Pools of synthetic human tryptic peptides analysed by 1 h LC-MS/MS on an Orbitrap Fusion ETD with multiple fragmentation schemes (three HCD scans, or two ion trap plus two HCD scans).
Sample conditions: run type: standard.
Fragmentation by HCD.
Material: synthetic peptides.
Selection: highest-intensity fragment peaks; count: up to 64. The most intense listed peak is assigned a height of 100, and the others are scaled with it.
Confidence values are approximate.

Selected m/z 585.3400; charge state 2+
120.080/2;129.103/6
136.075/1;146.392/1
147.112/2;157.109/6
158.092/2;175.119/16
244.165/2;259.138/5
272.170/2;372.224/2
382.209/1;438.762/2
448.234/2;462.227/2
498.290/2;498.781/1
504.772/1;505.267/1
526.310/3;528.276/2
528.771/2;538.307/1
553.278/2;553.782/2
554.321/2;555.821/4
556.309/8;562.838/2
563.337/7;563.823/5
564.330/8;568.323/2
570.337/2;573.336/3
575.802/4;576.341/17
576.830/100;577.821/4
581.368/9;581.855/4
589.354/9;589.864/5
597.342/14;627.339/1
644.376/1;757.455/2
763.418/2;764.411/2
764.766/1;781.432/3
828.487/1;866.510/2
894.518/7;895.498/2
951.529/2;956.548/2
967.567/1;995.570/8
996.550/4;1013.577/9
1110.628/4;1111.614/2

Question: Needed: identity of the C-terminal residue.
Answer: The residue is arginine (R).

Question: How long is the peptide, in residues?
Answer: It has 12 residues.

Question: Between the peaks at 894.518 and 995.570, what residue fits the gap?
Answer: The gap is 101.052, which matches threonine (T), residue mass 101.048.

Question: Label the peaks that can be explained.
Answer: y(1) (175.12), y(5) (573.34), y(6) (644.38), y(7) (757.46), y(8) (828.49), y(10) (956.55), y(11) (1013.58), b(6) (526.31), b(7) (597.34), b(9) (781.43), b(10) (894.52), b(11) (995.57), b(11)++ (498.29), y(1)-H2O (157.11), y(1)-NH3 (158.09), y(2)-NH3 (259.14), y(3)-NH3 (372.22), y(5)-NH3 (556.31), y(6)-NH3 (627.34), y(11)-NH3 (996.55), y(11)-NH3++ (498.78), b(9)-H2O (763.42), b(9)-NH3 (764.41), b(9)-H2O++ (382.21), b(10)-H2O++ (438.76), a(11) (967.57), precursor-H2O++ (576.34), precursor-NH3++ (576.83)

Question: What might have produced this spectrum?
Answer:
1. RGGAALAPSLTR (0.99)

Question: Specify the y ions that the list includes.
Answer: y1, y5, y6, y7, y8, y10 and y11.

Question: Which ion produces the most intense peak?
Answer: m/z 576.830 is identified as precursor-NH3++, representing the whole peptide after loss of ammonia.